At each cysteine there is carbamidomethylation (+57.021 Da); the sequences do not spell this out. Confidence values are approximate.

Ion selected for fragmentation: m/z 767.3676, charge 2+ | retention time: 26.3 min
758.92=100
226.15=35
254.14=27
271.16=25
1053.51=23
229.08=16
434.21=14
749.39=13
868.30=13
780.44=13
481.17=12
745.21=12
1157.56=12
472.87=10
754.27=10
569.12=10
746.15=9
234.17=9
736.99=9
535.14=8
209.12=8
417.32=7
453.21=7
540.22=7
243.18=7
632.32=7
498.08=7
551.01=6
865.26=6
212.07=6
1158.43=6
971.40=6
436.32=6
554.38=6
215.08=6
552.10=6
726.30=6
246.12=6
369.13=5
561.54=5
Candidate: RNPIGSENMTGMAR (99%)
Calculated mass: 1532.7188 Da
Precursor error: +1.2 ppm
Cleavages seen: 8 of 13
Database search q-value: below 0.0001
From protein: Adenylosuccinate lyase (purB, P12047)
Neutral mass: 1532.721 Da
Fragment assignments:
758.92=100 = n/a
226.15=35 = n/a
254.14=27 = b2-NH3
271.16=25 = b2
1053.51=23 = y10
229.08=16 = y2-NH3
434.21=14 = y4
749.39=13 = n/a
868.30=13 = b8
780.44=13 = y7
481.17=12 = b4
745.21=12 = n/a
1157.56=12 = b11
472.87=10 = n/a
754.27=10 = b7
569.12=10 = n/a
746.15=9 = n/a
234.17=9 = n/a
736.99=9 = n/a
535.14=8 = y5
209.12=8 = n/a
417.32=7 = y4-NH3
453.21=7 = a4
540.22=7 = n/a
243.18=7 = a2
632.32=7 = y12²⁺
498.08=7 = n/a
551.01=6 = n/a
865.26=6 = n/a
212.07=6 = n/a
1158.43=6 = b11 13C
971.40=6 = a9
436.32=6 = n/a
554.38=6 = n/a
215.08=6 = n/a
552.10=6 = n/a
726.30=6 = a7
246.12=6 = y2
369.13=5 = n/a
561.54=5 = n/a

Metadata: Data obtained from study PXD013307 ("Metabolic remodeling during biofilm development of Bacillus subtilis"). Species sampled: Bacillus subtilis subsp. subtilis NCIB 3610 = ATCC 6051 = DSM 10. Conditions of this sample: strain: NCIB 3610; material: pellicle biofilm cells; time: 32 h. Digestion: trypsin. These are HCD spectra. MS2 resolution: low (0.5 m/z tolerance).